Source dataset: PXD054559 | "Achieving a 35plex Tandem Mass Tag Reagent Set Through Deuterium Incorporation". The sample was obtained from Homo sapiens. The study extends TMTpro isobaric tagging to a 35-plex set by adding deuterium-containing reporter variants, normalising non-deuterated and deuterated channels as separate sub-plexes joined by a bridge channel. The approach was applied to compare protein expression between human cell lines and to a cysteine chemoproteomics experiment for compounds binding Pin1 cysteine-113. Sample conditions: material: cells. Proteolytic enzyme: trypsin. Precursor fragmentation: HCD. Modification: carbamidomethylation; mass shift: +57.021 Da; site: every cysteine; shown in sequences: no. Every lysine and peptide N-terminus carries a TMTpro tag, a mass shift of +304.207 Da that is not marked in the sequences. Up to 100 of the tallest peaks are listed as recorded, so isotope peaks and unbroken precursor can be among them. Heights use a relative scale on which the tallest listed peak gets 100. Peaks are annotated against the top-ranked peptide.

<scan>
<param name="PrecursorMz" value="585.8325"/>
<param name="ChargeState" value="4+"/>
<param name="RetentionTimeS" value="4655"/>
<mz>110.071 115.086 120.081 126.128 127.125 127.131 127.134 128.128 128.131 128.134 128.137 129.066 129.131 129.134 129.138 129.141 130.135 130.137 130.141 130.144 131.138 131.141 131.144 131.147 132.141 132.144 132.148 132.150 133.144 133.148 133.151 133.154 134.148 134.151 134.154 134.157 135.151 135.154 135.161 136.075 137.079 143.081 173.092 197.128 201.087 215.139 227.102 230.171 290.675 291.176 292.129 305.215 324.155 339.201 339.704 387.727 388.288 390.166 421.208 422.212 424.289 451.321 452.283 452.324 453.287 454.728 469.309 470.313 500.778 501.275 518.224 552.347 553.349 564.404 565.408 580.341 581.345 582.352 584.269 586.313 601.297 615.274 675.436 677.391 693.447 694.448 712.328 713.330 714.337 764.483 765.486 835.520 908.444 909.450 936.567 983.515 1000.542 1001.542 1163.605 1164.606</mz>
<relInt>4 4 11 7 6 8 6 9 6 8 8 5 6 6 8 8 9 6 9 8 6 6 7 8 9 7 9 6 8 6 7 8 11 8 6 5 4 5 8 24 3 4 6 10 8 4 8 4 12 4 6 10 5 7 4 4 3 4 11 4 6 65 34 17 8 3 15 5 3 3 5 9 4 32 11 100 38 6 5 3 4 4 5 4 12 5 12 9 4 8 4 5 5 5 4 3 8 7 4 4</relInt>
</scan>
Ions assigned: 451.32 y1 +K | 564.40 y2 +L | 693.45 y3 +E | 764.48 y4 +A | 835.52 y5 +A | 936.57 y6 +T | 452.28 b1 +F | 580.34 b2 +Q | 677.39 b3 +P | 1000.54 b6 +PPE | 1163.61 b7 +Y | 675.44 y3-18 | 983.52 b6-17 | 424.29 a1 | 552.35 a2 | 115.09 int. AA-28 | 143.08 int. AA | 173.09 int. TA | 197.13 int. LT-18 | 201.09 int. AE | 215.14 int. LT | 227.10 int. PE | 292.13 int. YQ | 324.16 int. PPE | 390.17 int. PEY | 421.21 int. PPPE | 518.22 int. PEYQ | 584.27 int. PPPEY | 615.27 int. PPEYQ | 712.33 int. PPPEYQ | 120.08 immonium F | 136.08 immonium Y | 305.22 tag ion | 126.13 reporter | 127.13 reporter | 127.13 reporter | 127.13 reporter | 128.13 reporter | 128.13 reporter | 128.13 reporter | 128.14 reporter | 129.13 reporter | 129.13 reporter | 129.14 reporter | 129.14 reporter | 130.14 reporter | 130.14 reporter | 130.14 reporter | 130.14 reporter | 131.14 reporter | 131.14 reporter | 131.14 reporter | 131.15 reporter | 132.14 reporter | 132.14 reporter | 132.15 reporter | 132.15 reporter | 133.14 reporter | 133.15 reporter | 133.15 reporter | 133.15 reporter | 134.15 reporter | 134.15 reporter | 134.15 reporter | 134.16 reporter | 135.15 reporter | 135.15 reporter | 135.16 reporter | 137.08 immonium Y+i | 422.21 int. PPPE+i | 452.32 y1+i | 453.29 b1+i | 553.35 a2+i | 565.41 y2+i | 581.35 b2+i | 582.35 b2+2i | 694.45 y3+i | 713.33 int. PPPEYQ+i | 714.34 int. PPPEYQ+2i | 765.49 y4+i | 1001.54 b6+i | 1164.61 b7+i
Assignment: FQPPPEYQLTAAELK
Posterior probability: 0.99
Modifications: only the fixed ones; Chemical formula: C97[13C]14H172N20[15N]4O30; Monoisotopic mass: 2339.3022 Da; Mass error: -0.6 ppm; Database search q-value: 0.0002; Source protein: BEN domain-containing protein 3 (BEND3, Q5T5X7); Residues: 240-254; Taxon: Homo sapiens; Precursor neutral mass: 2339.301 Da; Order taken from the database: P4-E6, Q8-L9